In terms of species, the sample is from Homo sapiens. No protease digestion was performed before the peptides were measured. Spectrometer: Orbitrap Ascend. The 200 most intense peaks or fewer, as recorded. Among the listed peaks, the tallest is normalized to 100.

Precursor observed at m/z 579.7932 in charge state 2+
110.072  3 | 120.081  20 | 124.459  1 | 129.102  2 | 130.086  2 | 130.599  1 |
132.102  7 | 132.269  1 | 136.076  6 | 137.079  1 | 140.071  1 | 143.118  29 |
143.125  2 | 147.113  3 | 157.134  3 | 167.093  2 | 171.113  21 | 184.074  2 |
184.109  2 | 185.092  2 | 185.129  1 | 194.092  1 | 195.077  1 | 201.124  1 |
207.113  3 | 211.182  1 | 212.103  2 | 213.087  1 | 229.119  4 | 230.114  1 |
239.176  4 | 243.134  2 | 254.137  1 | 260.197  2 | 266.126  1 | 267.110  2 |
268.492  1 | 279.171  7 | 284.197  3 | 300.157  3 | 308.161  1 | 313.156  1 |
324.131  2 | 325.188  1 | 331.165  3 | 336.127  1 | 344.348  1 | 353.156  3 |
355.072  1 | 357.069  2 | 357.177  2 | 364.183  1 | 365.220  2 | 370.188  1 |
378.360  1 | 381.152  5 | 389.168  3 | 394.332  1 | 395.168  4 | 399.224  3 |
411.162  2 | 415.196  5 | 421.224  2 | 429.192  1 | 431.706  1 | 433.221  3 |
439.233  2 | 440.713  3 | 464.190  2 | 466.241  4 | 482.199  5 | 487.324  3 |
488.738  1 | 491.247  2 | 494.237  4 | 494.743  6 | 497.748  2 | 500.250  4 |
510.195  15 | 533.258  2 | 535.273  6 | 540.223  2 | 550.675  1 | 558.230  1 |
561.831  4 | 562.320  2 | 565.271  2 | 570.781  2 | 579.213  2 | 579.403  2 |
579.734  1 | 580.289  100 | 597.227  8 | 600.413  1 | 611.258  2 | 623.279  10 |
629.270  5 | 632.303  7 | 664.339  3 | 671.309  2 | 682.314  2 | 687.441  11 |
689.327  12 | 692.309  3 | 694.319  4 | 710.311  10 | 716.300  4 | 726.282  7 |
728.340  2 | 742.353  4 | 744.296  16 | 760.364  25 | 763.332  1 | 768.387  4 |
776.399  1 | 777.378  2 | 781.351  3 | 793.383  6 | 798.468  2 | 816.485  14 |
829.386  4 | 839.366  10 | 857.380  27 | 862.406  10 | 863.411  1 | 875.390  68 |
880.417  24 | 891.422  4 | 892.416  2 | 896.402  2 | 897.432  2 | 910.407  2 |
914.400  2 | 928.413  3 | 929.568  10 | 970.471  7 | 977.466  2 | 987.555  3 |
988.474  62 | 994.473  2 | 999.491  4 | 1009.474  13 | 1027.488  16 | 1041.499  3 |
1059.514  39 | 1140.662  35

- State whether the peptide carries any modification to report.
  None.

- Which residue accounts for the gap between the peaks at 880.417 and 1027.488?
  The two peaks differ by 147.071; this matches phenylalanine (F), residue mass 147.068.

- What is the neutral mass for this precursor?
  Take the m/z, subtract 1.00728, multiply what remains by 2, and you get 1157.572 Da.

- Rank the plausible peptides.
  VAIDAGHESFL (confidence 0.99)

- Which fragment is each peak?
  132.10: y1; 279.17: y2; 632.30: y5; 689.33: y6; 760.36: y7; 875.39: y8; 988.47: y9; 494.74: y9²⁺; 1059.51: y10; 171.11: b2; 284.20: b3; 399.22: b4; 664.34: b7; 793.38: b8; 880.42: b9; 440.71: b9²⁺; 1027.49: b10; 671.31: y6-H2O; 742.35: y7-H2O; 857.38: y8-H2O; 429.19: y8-H2O²⁺; 970.47: y9-H2O; 1041.50: y10-H2O; 862.41: b9-H2O; 431.71: b9-H2O²⁺; 1009.47: b10-H2O; 143.12: a2; 999.49: a10; 157.13: internal AI-CO; 185.13: internal AI; 201.12: internal ID-CO; 229.12: internal ID; 266.13: internal AGH; 267.11: internal HE; 300.16: internal AID; 324.13: internal GHE; 357.18: internal IDAG; 381.15: internal DAGH; 395.17: internal AGHE; 411.16: internal GHES; 110.07: immonium H; 120.08: immonium F; 863.41: b9-H2O 13C

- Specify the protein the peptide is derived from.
  Procathepsin L (CTSL, P07711), residues 247 to 257.

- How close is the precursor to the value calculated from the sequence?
  The deviation from the calculated m/z of 579.7931 is +0.1 ppm.

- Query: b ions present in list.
  b2, b3, b4, b7, b8, b9 and b10.

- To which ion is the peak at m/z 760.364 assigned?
  The ion at m/z 760.364 is y7, corresponding to the last 7 residues (AGHESFL), charge 1+.